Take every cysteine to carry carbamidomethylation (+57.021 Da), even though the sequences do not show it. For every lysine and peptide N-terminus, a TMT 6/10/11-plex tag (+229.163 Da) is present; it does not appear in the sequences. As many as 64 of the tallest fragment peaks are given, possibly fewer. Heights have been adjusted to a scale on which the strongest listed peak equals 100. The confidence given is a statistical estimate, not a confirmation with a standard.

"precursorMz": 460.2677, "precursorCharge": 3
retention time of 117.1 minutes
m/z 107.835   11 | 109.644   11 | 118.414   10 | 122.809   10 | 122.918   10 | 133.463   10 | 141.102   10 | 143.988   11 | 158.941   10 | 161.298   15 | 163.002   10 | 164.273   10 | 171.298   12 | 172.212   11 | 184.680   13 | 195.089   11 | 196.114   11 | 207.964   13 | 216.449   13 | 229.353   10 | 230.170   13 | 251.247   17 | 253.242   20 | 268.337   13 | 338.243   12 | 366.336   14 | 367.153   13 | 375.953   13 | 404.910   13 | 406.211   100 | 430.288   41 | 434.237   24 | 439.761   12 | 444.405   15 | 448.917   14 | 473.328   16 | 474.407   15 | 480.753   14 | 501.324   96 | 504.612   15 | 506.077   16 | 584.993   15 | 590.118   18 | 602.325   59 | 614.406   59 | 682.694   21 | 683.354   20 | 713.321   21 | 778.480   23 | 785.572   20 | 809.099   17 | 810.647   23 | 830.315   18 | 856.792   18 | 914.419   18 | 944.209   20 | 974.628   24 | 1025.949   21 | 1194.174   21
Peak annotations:
- 230.17: whole tag
- 430.29: b2
- 434.24: y4
- 473.33: a3
- 501.32: b3
- 602.33: y6
- 614.41: b4
Putative peptide: LSALYPATTGR (secure)
Mods: only the fixed ones
Chemical formula: C59[13C]4H104N15[15N]O18
Calculated monoisotopic mass: 1377.7819 Da
Mass error: -0.5 ppm
Matched intensity: 26%
Bonds covered: 5 of 10
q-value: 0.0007
Measured neutral mass: 1377.781 Da
Residues the ladder does not order: L1-S2, P6-A7, T8-R11

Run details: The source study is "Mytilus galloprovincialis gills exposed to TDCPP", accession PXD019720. Species: Mytilus galloprovincialis. Recorded for this sample: run type: fraction series; material: gills; mixed conditions: control, solvent control (acetone) and TDCPP 10 µg/L at 7 and 28 days; extract: high pH reversed-phase peptide fraction; fraction: fraction 7. Enzymatic digestion was performed using trypsin. Measurements were performed with LTQ Orbitrap Elite as the instrument.